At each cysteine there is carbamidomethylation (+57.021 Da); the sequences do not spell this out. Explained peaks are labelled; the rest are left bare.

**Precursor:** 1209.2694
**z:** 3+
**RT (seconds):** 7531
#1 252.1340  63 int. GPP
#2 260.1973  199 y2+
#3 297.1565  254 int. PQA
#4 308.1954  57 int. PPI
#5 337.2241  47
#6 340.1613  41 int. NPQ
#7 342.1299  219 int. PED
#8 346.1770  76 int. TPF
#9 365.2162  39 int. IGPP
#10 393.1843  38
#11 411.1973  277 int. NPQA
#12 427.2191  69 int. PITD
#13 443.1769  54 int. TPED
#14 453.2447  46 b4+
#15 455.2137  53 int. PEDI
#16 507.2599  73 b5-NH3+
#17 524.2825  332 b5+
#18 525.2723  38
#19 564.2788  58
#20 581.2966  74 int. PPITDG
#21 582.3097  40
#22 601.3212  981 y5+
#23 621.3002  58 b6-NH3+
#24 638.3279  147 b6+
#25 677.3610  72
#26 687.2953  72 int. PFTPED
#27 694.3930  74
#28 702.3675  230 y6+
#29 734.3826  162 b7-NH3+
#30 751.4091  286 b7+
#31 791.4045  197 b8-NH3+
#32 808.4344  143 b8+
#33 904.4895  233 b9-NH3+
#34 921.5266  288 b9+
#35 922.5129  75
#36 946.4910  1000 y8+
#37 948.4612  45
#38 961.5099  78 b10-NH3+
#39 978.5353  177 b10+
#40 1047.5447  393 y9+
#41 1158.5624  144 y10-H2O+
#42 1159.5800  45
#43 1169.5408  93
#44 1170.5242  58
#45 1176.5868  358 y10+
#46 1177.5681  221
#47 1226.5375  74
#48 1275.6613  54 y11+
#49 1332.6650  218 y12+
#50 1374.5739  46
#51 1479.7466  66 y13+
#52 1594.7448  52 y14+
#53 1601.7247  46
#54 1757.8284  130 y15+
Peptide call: INPQANLGIGPPITDGFYYDFGVETPFTPEDIK (99%)
PTMs: none
Calculated monoisotopic mass: 3624.7664 Da
Precursor error: +5.5 ppm
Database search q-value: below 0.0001
From protein: Threonine--tRNA ligase (thrS, A0AAJ5VEB4)
Precursor neutral mass: 3624.786 Da

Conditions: This one is from Microbacterium sp. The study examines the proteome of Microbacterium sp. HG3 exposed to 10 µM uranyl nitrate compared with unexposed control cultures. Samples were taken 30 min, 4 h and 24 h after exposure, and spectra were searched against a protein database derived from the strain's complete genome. Sample conditions: strain: HG3. Protease for the digest: trypsin. The experiment used Q Exactive HF as its mass spectrometer.